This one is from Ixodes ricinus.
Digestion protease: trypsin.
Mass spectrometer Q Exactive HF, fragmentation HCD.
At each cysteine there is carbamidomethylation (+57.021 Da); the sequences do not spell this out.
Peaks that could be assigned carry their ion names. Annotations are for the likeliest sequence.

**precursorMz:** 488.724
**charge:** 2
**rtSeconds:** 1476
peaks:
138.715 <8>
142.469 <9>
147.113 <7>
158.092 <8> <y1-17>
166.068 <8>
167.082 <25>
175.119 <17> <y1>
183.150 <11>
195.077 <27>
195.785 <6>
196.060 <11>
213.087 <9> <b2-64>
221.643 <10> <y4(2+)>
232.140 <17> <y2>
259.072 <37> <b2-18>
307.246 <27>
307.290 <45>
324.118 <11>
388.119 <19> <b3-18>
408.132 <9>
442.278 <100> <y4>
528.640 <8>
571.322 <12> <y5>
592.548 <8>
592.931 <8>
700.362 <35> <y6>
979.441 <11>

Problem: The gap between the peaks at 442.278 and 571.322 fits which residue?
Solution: The step is 129.044; glutamate (E) has residue mass 129.043 and matches it.

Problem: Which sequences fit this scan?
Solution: EM[Oxidation]EEPIGR [0.99]